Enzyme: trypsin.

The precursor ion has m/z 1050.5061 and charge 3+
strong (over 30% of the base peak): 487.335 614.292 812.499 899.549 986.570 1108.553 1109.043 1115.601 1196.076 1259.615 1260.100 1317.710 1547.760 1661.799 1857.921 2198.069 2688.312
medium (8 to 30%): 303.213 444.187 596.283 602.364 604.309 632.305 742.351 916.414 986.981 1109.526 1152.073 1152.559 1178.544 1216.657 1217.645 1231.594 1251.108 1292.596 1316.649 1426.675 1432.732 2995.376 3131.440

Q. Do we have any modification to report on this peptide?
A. No, none to report.

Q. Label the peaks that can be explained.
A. 303.213: y(2), 487.335: y(4), 602.364: y(5), 812.499: y(7), 986.570: y(9), 1115.601: y(10), 1216.657: y(11), 1317.710: y(12), 1432.732: y(13), 1547.760: y(14), 1661.799: y(15), 1857.921: y(17), 1108.553: y(21)++, 1152.073: y(22)++, 1259.615: y(25)++, 2688.312: y(27), 632.305: b(7), 1178.544: b(13), 1292.596: b(15), 2198.069: y(21)-H2O, 1251.108: y(25)-NH3++, 444.187: b(5)-H2O, 614.292: b(7)-H2O, 742.351: b(9)-H2O, 916.414: b(11)-H2O, 604.309: a(7)

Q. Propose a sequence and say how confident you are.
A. GPGSYGIGASSPFGGPVNDDTTESSPLDAIRK (firm)

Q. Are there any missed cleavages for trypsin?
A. 1 left uncut: after R31.

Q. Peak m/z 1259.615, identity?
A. The ion at m/z 1259.615 is y(25)++, corresponding to the last 25 residues (GASSPFGGPVNDDTTESSPLDAIRK), charge 2+.

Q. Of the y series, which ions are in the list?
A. y2, y4, y5, y7, y9, y10, y11, y12, y13, y14, y15, y17, y21, y22, y25 and y27.